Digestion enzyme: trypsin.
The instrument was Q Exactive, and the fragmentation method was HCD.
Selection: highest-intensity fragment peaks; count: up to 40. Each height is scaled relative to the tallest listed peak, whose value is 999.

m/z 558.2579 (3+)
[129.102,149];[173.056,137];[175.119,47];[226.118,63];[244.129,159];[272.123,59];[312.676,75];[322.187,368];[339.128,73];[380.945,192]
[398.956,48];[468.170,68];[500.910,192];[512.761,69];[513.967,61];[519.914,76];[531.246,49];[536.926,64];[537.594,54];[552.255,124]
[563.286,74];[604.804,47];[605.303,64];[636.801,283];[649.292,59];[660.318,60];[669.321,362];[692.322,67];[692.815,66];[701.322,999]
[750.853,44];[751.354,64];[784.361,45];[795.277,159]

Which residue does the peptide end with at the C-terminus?
Arginine [R].

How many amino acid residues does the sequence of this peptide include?
14 residues in total.

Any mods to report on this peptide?
Yes, report oxidation on M5.

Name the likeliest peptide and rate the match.
DGVEM[+15.9949]TREDSYKAR
How sure: 99%

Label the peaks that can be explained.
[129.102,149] unknown;[173.056,137] b2;[175.119,47] y1;[226.118,63] unknown;[244.129,159] a3;[272.123,59] b3;[312.676,75] y5++;[322.187,368] unknown;[339.128,73] unknown;[380.945,192] unknown
[398.956,48] unknown;[468.170,68] unknown;[500.910,192] y12+++;[512.761,69] y8++;[513.967,61] unknown;[519.914,76] y13+++;[531.246,49] unknown;[536.926,64] precursor-CH4SO+++;[537.594,54] unknown;[552.255,124] precursor-H2O+++
[563.286,74] y9++;[604.804,47] y10-CH4SO++;[605.303,64] y10-CH4SO++ M+1;[636.801,283] y10++;[649.292,59] unknown;[660.318,60] unknown;[669.321,362] y11-CH4SO++;[692.322,67] y11-H2O++;[692.815,66] y11-NH3++;[701.322,999] y11++
[750.853,44] y12++;[751.354,64] y12++ M+1;[784.361,45] unknown;[795.277,159] unknown